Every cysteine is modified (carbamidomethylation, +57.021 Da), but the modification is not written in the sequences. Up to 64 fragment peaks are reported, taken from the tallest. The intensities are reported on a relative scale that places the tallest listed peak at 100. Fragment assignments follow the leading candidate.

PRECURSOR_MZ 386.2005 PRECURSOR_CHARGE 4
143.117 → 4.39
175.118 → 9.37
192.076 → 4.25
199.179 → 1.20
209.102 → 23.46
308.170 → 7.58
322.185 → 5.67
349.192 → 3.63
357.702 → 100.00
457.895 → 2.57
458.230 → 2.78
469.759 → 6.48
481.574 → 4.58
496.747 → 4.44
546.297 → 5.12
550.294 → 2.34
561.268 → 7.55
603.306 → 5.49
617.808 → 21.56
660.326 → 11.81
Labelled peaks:
- 143.117: a2
- 175.118: y1
- 209.102: internal-AH
- 308.170: b3
- 322.185: internal-AHI
- 349.192: y6-NH3^2
- 357.702: y6^2
- 457.895: y11^3
- 458.230: y11^3 M+1
- 481.574: y12^3
- 496.747: y8^2
- 550.294: b5
- 561.268: y9^2
- 617.808: y10^2
Likeliest peptide: VAHIEYDPNRTAR
Confidence: 99%
Mods: none
Molecular formula: C66H104N22O21
Calculated mass: 1540.7746 Da
Precursor error: -1.1 ppm
Backbone bonds with an ion: 7 of 12
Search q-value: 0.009
Measured neutral mass: 1540.773 Da
Residues the ladder does not order: Y6-D7, P8-A12

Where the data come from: Digestion was done with trypsin. MS/MS acquired on Q Exactive.